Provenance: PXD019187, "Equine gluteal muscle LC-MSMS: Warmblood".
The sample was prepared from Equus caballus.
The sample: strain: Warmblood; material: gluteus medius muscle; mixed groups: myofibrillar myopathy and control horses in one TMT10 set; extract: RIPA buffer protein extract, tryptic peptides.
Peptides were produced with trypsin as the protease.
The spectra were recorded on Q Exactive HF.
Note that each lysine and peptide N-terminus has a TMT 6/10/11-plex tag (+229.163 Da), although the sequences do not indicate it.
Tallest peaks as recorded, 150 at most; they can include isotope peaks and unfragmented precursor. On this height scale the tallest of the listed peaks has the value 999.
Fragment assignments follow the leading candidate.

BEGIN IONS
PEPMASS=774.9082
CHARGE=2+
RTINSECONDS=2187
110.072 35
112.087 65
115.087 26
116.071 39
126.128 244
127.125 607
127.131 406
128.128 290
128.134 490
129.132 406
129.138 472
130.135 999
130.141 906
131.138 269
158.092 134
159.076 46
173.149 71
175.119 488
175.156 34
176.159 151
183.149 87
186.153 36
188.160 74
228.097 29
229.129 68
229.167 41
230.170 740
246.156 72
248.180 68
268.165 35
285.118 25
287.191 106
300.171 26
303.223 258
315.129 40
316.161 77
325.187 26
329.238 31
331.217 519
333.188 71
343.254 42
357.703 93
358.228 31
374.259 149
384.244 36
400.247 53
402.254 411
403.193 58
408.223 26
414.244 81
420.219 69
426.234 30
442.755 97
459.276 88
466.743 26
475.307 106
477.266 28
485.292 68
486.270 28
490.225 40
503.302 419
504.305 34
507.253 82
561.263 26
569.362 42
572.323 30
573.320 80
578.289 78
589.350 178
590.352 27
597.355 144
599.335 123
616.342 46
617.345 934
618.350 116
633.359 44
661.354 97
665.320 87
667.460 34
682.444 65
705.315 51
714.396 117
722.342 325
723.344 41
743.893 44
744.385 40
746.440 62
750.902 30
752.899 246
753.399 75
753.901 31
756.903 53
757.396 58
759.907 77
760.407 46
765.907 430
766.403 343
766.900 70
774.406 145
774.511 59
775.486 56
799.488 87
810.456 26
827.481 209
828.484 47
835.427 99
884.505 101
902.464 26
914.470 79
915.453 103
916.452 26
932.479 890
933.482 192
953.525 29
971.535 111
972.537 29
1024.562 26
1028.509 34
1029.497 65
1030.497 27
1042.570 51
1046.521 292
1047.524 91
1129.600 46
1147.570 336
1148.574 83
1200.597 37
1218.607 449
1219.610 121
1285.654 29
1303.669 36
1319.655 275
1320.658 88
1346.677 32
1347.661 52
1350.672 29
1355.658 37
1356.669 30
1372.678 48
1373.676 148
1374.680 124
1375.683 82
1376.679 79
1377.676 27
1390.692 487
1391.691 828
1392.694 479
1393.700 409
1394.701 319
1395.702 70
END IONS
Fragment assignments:
m/z 112.087: Imm-R-NH3
m/z 126.128: reporter ion
m/z 127.125: reporter ion
m/z 127.131: reporter ion
m/z 128.128: reporter ion
m/z 128.134: reporter ion
m/z 129.132: reporter ion
m/z 129.138: reporter ion
m/z 130.135: reporter ion
m/z 130.141: reporter ion
m/z 131.138: reporter ion
m/z 158.092: y1-NH3+
m/z 175.119: y1+
m/z 230.170: cleaved tag
m/z 300.171: y6-H2O++
m/z 303.223: a1+
m/z 331.217: b1+
m/z 402.254: y4+
m/z 414.244: b2-H2O+
m/z 507.253: y10-NH3++
m/z 599.335: y6-H2O+
m/z 617.345: y6+
m/z 618.350: y6+ iso1
m/z 765.907: precursor-H2O++
m/z 766.403: precursor-H2O++ iso1
m/z 766.900: precursor-H2O++ iso2
m/z 914.470: b7-H2O+
m/z 915.453: b7-NH3+
m/z 916.452: b7-NH3+ iso1
m/z 932.479: b7+
m/z 933.482: b7+ iso1
m/z 1042.570: b8-H2O+
m/z 1129.600: b9-H2O+
m/z 1147.570: b9+
m/z 1148.574: b9+ iso1
m/z 1200.597: b10-H2O+
m/z 1218.607: b10+
m/z 1219.610: b10+ iso1
Best match: TTSLQDGQSAVGR (prob. 0.45); else M[+15.9949]SNRTPGPSSLR with an M+1 precursor (prob. 0.25); else TTSLQGDQSAVGR (prob. 0.05)
Observed mass: 1547.802 Da